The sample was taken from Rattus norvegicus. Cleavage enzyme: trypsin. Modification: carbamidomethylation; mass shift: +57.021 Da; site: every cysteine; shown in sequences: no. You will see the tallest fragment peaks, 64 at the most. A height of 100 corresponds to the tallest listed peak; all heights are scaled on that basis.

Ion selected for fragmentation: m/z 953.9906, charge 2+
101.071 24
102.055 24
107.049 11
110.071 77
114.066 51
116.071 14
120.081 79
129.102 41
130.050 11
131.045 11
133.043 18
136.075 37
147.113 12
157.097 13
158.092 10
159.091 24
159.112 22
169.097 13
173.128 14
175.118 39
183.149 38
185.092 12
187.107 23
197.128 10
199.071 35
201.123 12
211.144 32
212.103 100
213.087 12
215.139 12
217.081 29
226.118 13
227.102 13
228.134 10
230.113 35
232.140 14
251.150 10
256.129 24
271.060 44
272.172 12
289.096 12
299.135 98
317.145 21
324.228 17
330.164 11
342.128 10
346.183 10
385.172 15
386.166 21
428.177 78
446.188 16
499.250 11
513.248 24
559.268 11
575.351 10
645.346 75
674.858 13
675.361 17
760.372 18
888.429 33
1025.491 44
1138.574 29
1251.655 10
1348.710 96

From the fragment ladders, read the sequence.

The precursor ion at m/z 953.9906 carries charge 2+, so its neutral mass is 1905.967 Da.

Here is the y series, read from the C-terminus and starting from water plus a proton (19.018):
y1 175.118: +156.100 = R
y2 232.140: +57.022 = G
y3 346.183: +114.043 = N
y5 645.346: +299.163 = a gap that could be L/I + W
y6 760.372: +115.026 = D
y7 888.429: +128.057 = Q
y8 1025.491: +137.062 = H
y9 1138.574: +113.083 = L/I
y10 1251.655: +113.081 = L/I
y11 1348.710: +97.055 = P
Taking the last y ion from MH+ leaves 558.26 = a gap, left open

Here is the b series, read from the N-terminus and starting from a proton (1.007):
b1 131.045: +130.038 = S with the terminal +43.01
b2 230.113: +99.068 = V
b3 317.145: +87.032 = S
b4 446.188: +129.043 = E
b5 559.268: +113.080 = L/I

Combined: (carb)-SVSELPLLHQD[299.163 Da]NGR. These steps give only the mass of each gap. Any L could be I.

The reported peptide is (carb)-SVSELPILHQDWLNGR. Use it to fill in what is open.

WL accounts for the 299.163 gap (calc. 299.163).
Total: 1905.970 Da calculated, 1905.967 Da from the precursor.

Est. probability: 90%
What each peak is: 101.071 -> immonium Q; 102.055 -> immonium E; 110.071 -> immonium H; 131.045 -> b1; 158.092 -> y1-NH3; 159.091 -> immonium W; 159.112 -> int(VS-CO); 169.097 -> int(VS-H2O); 175.118 -> y1; 183.149 -> int(LP-CO); 187.107 -> int(VS); 199.071 -> int(SE-H2O); 211.144 -> int(LP); 212.103 -> b2-H2O; 217.081 -> int(SE); 228.134 -> int(LN); 230.113 -> b2; 232.140 -> y2; 251.150 -> int(LH); 299.135 -> b3-H2O; 317.145 -> b3; 324.228 -> int(LPI); 330.164 -> int(SEL); 346.183 -> y3; 428.177 -> b4-H2O; 446.188 -> b4; 513.248 -> y8^2; 559.268 -> b5; 645.346 -> y5; 674.858 -> y11^2; 675.361 -> y11^2 isotope; 760.372 -> y6; 888.429 -> y7; 1025.491 -> y8; 1138.574 -> y9; 1251.655 -> y10; 1348.710 -> y11